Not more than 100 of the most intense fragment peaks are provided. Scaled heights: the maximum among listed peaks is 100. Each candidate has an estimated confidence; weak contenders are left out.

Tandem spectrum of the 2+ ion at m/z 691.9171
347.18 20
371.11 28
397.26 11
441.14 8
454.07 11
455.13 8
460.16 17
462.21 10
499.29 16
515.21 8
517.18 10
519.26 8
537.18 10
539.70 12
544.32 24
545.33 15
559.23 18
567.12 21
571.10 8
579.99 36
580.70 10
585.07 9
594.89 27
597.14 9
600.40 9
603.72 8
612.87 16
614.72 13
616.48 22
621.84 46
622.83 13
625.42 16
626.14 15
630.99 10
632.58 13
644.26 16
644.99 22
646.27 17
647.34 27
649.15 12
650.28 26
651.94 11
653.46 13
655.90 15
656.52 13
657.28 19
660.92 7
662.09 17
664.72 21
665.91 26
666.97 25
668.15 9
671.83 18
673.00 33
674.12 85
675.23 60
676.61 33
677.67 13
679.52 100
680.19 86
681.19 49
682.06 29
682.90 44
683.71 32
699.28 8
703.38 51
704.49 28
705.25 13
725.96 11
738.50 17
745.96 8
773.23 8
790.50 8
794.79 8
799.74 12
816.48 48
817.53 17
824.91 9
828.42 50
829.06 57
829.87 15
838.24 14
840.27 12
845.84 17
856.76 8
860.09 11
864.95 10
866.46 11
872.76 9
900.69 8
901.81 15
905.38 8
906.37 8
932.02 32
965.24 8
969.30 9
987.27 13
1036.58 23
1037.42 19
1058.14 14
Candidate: [Gln->pyro-Glu]-QIATGLLGSVISIK (99%)
Chemical formula: C63H111N15O19; Theoretical neutral mass: 1381.8181 Da; Measured neutral mass: 1381.820 Da; Stretches of unproven order: Q1-I2, A3-T4, S12-K14
Ions assigned:
347.18,y3
397.26,b4
454.07,b5
460.16,y4
559.23,y5
567.12,b6
571.10,y12-18^2
579.99,y12^2
646.27,y6
680.19,b7
681.19,b7 iso1
682.90,precursor-18^2
703.38,y7
704.49,y7 iso1
816.48,y8
817.53,y8 iso1
905.38,b10-18
1036.58,b11
1037.42,b11 iso1

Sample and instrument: Digestion protease: trypsin. Fragmentation mode: CID. Fragment m/z values are accurate only to about 0.5.